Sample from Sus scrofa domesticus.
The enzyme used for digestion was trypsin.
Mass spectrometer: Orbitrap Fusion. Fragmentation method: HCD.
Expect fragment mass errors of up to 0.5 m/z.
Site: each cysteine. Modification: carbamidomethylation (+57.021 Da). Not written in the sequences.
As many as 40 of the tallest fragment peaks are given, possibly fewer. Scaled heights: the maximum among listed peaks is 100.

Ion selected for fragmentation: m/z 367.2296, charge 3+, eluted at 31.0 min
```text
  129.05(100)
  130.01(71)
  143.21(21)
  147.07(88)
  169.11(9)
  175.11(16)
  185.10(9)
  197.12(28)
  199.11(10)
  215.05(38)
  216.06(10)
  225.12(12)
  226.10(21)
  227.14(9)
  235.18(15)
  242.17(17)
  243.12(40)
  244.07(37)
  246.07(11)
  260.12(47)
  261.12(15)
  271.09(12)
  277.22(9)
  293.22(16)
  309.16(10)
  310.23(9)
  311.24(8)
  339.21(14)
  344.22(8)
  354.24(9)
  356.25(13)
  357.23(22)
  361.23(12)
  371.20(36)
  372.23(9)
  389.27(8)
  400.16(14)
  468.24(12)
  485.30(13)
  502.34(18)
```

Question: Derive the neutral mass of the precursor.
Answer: From (m/z − 1.00728) × 3 we get 1098.667 Da.

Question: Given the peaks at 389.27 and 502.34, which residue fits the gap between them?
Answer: Between the peaks lies a gap of 113.07, matching leucine or isoleucine (L/I), for which the residue mass is 113.08.

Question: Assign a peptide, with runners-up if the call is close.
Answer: LKNELLEIK (confidence 99%)

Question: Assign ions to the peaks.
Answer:
- 129.05: y1-H2O
- 147.07: y1
- 225.12: b2-NH3
- 242.17: b2
- 243.12: b4++
- 260.12: y2
- 339.21: b3-NH3
- 356.25: b3 or b6++
- 389.27: y3
- 485.30: b4
- 502.34: y4

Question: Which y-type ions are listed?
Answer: y1, y2, y3 and y4.

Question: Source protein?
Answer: Synaptotagmin-like protein 4 (A0A8D0NA17), residues 39 to 47; it is shared, with other genes numbering 2.

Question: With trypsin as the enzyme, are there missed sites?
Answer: 1: after K2.

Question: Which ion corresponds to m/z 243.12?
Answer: The ion at m/z 243.12 is b4++, corresponding to the first 4 residues (LKNE), charge 2+.